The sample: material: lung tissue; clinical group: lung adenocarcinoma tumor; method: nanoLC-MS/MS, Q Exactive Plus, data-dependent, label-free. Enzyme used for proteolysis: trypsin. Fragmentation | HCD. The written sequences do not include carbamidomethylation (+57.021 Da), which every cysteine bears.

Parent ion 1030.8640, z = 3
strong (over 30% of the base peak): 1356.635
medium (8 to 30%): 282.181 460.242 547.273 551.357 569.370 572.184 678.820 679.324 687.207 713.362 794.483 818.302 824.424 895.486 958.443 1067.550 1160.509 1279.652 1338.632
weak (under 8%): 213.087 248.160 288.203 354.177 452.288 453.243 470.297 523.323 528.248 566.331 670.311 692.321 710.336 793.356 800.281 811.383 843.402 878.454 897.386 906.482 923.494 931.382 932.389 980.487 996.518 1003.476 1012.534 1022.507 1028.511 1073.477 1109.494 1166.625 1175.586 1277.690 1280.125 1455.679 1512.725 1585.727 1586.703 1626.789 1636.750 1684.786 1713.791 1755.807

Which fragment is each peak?
213.087: internal-PD; 248.160: y2; 282.181: b3-H2O; 354.177: internal-PQQ; 452.288: b5-H2O; 453.243: internal-PQQV; 460.242: y4; 470.297: b5; 547.273: y5; 551.357: b6-H2O; 566.331: internal-PQQVL; 569.370: b6; 670.311: y12-NH3²⁺; 678.820: y12²⁺; 679.324: y12²⁺+i; 692.321: y6-H2O; 710.336: y6; 794.483: b9-H2O; 811.383: y7; 958.443: y8; 1073.477: y9; 1160.509: y10; 1175.586: y22²⁺; 1338.632: y12-H2O; 1356.635: y12; 1512.725: y14; 1626.789: y15; 1713.791: y16

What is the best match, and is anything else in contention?
1. VTVLGVATAPQQVLSNGVPVSN(deam)FTYSPDTK (prob. 90%)

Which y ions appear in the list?
y2, y4, y5, y6, y7, y8, y9, y10, y12, y14, y15, y16 and y22.